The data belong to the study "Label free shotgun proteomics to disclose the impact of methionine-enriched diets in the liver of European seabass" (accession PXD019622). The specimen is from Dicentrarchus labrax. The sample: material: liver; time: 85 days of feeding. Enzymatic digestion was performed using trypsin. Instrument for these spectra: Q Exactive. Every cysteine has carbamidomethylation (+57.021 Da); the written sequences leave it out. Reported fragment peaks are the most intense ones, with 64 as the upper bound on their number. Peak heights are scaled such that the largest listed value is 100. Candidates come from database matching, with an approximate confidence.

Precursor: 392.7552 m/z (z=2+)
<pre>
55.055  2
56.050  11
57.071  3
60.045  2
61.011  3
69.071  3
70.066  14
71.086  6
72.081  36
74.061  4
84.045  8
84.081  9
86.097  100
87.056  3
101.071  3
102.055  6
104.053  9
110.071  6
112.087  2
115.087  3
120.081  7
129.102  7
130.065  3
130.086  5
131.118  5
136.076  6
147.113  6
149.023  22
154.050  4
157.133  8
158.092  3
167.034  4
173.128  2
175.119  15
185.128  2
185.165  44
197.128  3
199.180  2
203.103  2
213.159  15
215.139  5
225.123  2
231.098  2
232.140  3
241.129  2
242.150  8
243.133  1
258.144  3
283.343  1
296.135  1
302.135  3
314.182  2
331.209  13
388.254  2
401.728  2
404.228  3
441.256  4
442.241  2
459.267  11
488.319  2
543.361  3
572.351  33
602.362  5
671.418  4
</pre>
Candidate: LVLQVGR [50%]; alternatively LVIQVGR [50%]
The sequence fits with Ile and with Leu.
Neutral mass: 783.496 Da
What each peak is (first sequence): 175.12 is y1, 232.14 is y2, 331.21 is y3, 459.27 is y4, 572.35 is y5, 671.42 is y6, 213.16 is b2, 158.09 is y1-NH3, 314.18 is y3-NH3, 441.26 is y4-H2O, 442.24 is y4-NH3, 185.17 is a2, 242.15 is internal-LQ, 72.08 is imm(V), 84.05 is imm(Q-NH3), 86.10 is imm(L/I), 101.07 is imm(Q), 112.09 is imm(R-NH3)